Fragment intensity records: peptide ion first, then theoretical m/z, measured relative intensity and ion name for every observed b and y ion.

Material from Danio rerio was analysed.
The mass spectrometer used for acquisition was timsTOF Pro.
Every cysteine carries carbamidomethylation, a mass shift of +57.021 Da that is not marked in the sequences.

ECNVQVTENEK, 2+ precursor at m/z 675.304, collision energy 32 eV
- 276.155 | 89 <y2>
- 390.198 | 53 <y3>
- 404.123 | 16 <b3>
- 503.192 | 71 <b4>
- 519.241 | 69 <y4>
- 620.289 | 85 <y5>
- 631.250 | 24 <b5>
- 719.357 | 60 <y6>
- 730.319 | 62 <b6>
- 831.367 | 73 <b7>
- 847.416 | 100 <y7>
- 946.484 | 40 <y8>
- 1060.527 | 65 <y9>
- 1074.452 | 36 <b9>

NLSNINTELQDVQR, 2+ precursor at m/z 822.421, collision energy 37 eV
- 228.134 | 14 <b2>
- 303.178 | 10 <y2>
- 315.166 | 42 <b3>
- 402.246 | 26 <y3>
- 429.209 | 56 <b4>
- 517.273 | 41 <y4>
- 542.293 | 100 <b5>
- 645.331 | 57 <y5>
- 656.336 | 22 <b6>
- 757.384 | 22 <b7>
- 758.416 | 51 <y6>
- 886.427 | 44 <b8>
- 887.458 | 30 <y7>
- 988.506 | 11 <y8>
- 1102.549 | 14 <y9>
- 1127.569 | 46 <b10>
- 1329.676 | 49 <y11>

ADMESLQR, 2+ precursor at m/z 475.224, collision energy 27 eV
- 303.178 | 7 <y2>
- 318.112 | 9 <b3>
- 416.262 | 12 <y3>
- 447.154 | 3 <b4>
- 503.294 | 100 <y4>
- 534.186 | 19 <b5>
- 632.336 | 28 <y5>
- 647.271 | 11 <b6>
- 763.377 | 36 <y6>
- 775.329 | 12 <b7>
- 878.404 | 10 <y7>

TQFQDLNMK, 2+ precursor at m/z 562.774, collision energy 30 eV
- 230.114 | 34 <b2>
- 278.153 | 24 <y2>
- 377.182 | 26 <b3>
- 392.196 | 100 <y3>
- 505.241 | 45 <b4>
- 505.280 | 41 <y4>
- 620.267 | 7 <b5>
- 620.307 | 71 <y5>
- 733.352 | 24 <b6>
- 748.366 | 41 <y6>
- 895.434 | 44 <y7>

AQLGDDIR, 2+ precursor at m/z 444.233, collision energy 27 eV
- 200.103 | 12 <b2>
- 288.203 | 53 <y2>
- 313.187 | 15 <b3>
- 403.230 | 8 <y3>
- 518.257 | 22 <y4>
- 575.278 | 92 <y5>
- 688.362 | 100 <y6>
- 816.421 | 8 <y7>

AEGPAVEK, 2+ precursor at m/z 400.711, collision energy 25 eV
- 276.155 | 35 <y2>
- 355.161 | 74 <b4>
- 375.224 | 30 <y3>
- 426.198 | 16 <b5>
- 446.261 | 13 <y4>
- 525.267 | 32 <b6>
- 543.314 | 57 <y5>
- 600.335 | 100 <y6>
- 729.378 | 60 <y7>

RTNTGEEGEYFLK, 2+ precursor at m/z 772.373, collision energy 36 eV
- 260.197 | 42 <y2>
- 407.265 | 52 <y3>
- 473.247 | 60 <b4>
- 530.268 | 100 <b5>
- 570.329 | 47 <y4>
- 659.311 | 37 <b6>
- 756.393 | 16 <y6>
- 788.353 | 42 <b7>
- 845.375 | 42 <b8>
- 885.435 | 40 <y7>
- 974.417 | 32 <b9>
- 1137.481 | 94 <b10>
- 1284.549 | 15 <b11>

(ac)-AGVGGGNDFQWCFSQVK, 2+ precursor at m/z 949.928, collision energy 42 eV
- 246.181 | 34 <y2>
- 270.145 | 28 <b3>
- 327.166 | 30 <b4>
- 374.240 | 26 <y3>
- 384.188 | 44 <b5>
- 441.209 | 30 <b6>
- 461.272 | 100 <y4>
- 555.252 | 36 <b7>
- 608.340 | 62 <y5>
- 670.279 | 15 <b8>
- 768.371 | 76 <y6>
- 817.348 | 19 <b9>
- 945.406 | 13 <b10>
- 954.450 | 70 <y7>
- 1082.509 | 7 <y8>
- 1131.485 | 14 <b11>
- 1229.577 | 38 <y9>
- 1344.604 | 22 <y10>
- 1458.647 | 13 <y11>
- 1629.711 | 6 <y14>

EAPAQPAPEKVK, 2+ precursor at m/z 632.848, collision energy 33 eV
- 246.181 | 100 <y2>
- 369.177 | 67 <b4>
- 374.276 | 33 <y3>
- 497.235 | 38 <b5>
- 503.319 | 46 <y4>
- 600.372 | 82 <y5>
- 671.409 | 28 <y6>
- 768.461 | 88 <y7>
- 896.520 | 14 <y8>
- 967.557 | 68 <y9>
- 1064.610 | 12 <y10>

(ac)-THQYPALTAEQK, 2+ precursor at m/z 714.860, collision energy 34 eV
- 275.171 | 33 <y2>
- 281.124 | 26 <b2>
- 404.214 | 61 <y3>
- 409.183 | 100 <b3>
- 475.251 | 58 <y4>
- 572.246 | 86 <b4>
- 576.299 | 44 <y5>
- 669.299 | 17 <b5>
- 689.383 | 40 <y6>
- 740.336 | 25 <b6>
- 760.420 | 18 <y7>
- 853.420 | 19 <b7>
- 857.473 | 66 <y8>
- 954.468 | 7 <b8>
- 1020.536 | 28 <y9>
- 1025.505 | 7 <b9>
- 1148.595 | 21 <y10>
- 1154.548 | 18 <b10>
- 1282.606 | 23 <b11>

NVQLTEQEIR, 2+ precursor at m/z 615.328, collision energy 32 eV
- 214.119 | 20 <b2>
- 288.203 | 45 <y2>
- 342.177 | 69 <b3>
- 417.246 | 19 <y3>
- 455.261 | 46 <b4>
- 545.304 | 51 <y4>
- 556.309 | 9 <b5>
- 674.347 | 40 <y5>
- 775.394 | 100 <y6>
- 888.479 | 60 <y7>
- 942.453 | 17 <b8>
- 1016.537 | 54 <y8>